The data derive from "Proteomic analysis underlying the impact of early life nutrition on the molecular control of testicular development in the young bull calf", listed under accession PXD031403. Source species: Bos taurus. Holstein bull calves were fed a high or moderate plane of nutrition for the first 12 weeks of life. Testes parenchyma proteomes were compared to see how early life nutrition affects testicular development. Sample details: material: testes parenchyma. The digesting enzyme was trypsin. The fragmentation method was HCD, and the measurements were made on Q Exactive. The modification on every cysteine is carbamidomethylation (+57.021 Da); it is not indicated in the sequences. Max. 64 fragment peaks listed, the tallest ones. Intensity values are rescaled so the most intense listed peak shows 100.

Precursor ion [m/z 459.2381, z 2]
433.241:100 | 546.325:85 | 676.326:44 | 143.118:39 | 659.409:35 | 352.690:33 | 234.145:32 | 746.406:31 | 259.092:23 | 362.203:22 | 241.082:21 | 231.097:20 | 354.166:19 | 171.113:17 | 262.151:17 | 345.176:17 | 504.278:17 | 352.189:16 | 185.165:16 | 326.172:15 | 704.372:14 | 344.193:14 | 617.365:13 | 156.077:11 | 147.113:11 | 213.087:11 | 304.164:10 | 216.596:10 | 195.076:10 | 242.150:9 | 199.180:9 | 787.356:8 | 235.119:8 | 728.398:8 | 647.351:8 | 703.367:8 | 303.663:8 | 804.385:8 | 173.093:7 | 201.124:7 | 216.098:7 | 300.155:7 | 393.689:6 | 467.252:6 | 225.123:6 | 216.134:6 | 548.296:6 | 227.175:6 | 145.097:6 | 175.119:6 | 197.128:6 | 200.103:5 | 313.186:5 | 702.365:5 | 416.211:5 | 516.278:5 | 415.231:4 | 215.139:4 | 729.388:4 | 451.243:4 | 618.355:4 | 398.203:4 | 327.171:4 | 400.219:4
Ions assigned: 175.119 y1; 225.123 b2-NH3; 242.150 b2; 393.689 y7-H2O²⁺; 504.278 y4; 676.326 y6; 787.356 y7-NH3; 804.385 y7
Candidates, best first:
* IQGDLTDR (confidence 45%)
* IQGLEDSR (confidence 20%)
Different peptides fit this precursor.
Observed mass: 916.462 Da
Likely co-fragmented peptide: AVELAANTK/2 at m/z 458.76, with 147.113 y1; 171.113 b2; 300.155 b3; 362.203 y3; 433.241 y4; 617.365 y6; 746.406 y7